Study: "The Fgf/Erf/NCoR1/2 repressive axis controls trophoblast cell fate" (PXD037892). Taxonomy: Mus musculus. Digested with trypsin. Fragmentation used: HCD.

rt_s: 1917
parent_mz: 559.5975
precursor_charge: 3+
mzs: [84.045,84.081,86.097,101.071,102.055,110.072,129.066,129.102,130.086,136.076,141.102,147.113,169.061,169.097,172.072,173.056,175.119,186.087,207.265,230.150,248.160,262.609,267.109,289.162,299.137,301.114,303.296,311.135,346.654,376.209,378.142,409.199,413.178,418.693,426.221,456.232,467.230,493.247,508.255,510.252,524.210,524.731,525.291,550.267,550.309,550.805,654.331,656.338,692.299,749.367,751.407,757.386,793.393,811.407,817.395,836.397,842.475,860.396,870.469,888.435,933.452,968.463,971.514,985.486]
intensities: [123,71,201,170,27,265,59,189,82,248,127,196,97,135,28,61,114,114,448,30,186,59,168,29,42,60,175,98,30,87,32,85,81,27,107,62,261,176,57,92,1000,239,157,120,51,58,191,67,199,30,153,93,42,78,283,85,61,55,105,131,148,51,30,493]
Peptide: HEEQPAPAYEVHNR
How sure: 0.99
Not ruled out: none found
Formula: C72H105N23O24
Monoisotopic mass: 1675.7703 Da
Matched intensity: 53%
Bond coverage: 11 of 13
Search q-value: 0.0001
Protein's organism: Mus musculus
Stretches of unproven order: H1-E2, E3-Q4
Annotated peaks:
m/z 84.045: E-H2O immonium
m/z 101.071: Q immonium
m/z 102.055: E immonium
m/z 110.072: H immonium
m/z 136.076: Y immonium
m/z 141.102: PA-CO internal
m/z 169.097: PA internal
m/z 175.119: y1
m/z 262.609: b4^2+
m/z 267.109: b2
m/z 289.162: y2
m/z 311.135: b5^2+
m/z 346.654: b6^2+
m/z 378.142: b3-H2O
m/z 409.199: y6^2+
m/z 426.221: y3
m/z 493.247: y8^2+
m/z 524.210: b4
m/z 525.291: y4
m/z 654.331: y5
m/z 692.299: b6
m/z 817.395: y6
m/z 860.396: b8
m/z 888.435: y7
m/z 968.463: y8-NH3
m/z 985.486: y8